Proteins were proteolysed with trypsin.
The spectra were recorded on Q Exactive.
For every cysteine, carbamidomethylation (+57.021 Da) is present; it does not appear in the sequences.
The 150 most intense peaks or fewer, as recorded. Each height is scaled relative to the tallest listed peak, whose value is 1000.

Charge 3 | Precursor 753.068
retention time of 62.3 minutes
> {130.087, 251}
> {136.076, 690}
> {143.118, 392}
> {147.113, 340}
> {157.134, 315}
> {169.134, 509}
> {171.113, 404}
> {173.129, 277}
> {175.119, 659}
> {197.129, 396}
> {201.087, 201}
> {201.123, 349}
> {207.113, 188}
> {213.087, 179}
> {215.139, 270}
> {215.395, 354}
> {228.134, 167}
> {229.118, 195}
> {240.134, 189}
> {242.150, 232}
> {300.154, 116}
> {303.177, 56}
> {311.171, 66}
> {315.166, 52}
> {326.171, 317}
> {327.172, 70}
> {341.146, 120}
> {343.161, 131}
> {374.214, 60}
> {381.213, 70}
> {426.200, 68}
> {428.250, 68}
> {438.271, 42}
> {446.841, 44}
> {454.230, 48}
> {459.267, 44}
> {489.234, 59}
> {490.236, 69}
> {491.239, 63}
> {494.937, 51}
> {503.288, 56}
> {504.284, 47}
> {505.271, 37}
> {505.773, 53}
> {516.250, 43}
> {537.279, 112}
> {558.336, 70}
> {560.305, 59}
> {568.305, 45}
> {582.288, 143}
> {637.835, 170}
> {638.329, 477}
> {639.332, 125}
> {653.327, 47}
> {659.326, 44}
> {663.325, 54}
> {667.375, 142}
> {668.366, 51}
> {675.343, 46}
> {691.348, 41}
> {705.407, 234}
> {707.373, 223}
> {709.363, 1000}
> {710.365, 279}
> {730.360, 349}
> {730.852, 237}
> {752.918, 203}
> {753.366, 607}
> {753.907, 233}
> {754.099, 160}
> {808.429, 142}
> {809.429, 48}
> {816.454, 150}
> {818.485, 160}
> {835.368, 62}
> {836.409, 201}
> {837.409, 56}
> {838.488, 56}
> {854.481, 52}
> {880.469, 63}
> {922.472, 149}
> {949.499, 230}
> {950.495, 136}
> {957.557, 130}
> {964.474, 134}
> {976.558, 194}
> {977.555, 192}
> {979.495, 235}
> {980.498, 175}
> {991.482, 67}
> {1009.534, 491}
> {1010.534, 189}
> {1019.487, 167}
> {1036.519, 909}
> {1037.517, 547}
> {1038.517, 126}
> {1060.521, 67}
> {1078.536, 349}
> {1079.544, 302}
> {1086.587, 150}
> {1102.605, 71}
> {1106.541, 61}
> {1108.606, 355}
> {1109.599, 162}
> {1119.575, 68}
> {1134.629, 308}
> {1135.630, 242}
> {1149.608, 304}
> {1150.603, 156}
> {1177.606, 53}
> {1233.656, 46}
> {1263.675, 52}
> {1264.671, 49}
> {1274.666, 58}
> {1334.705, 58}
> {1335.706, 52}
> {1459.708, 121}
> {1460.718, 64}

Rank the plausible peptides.
IKADPAAAGVDVIGGNVATYAGAR
Confidence: very high, 99%
Other contenders: none close

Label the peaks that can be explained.
y1 = 175.119, y3 = 303.177, y4 = 374.214, y5 = 537.279, y6 = 638.329, y7 = 709.363, y8 = 808.429, y9 = 922.472, y10 = 979.495, y11 = 1036.519, y12 = 1149.608, b4 = 428.250, b7 = 667.375, b11 = 1009.534, b11^2+ = 505.271, b12 = 1108.606, b15^2+ = 668.366, y7-H2O = 691.348, y11-NH3 = 1019.487, y21-NH3^2+ = 964.474, AGV internal = 228.134, PAA internal = 240.134, PAAA internal = 311.171, KAD internal = 315.166, AGVD internal = 343.161, imm. Y = 136.076, y6 isotope = 639.332, y7 isotope = 710.365, y8 isotope = 809.429, y10 isotope = 980.498, b11 isotope = 1010.534, y11 isotope = 1037.517, y11 2nd isotope = 1038.517, y12 isotope = 1150.603
Looks chimeric with: FFSASCVPGADKGQFPNLCR, charge 3, m/z 753.35; its peaks: y5 = 659.326, y8 = 991.482, y9 = 1119.575, y13 = 1459.708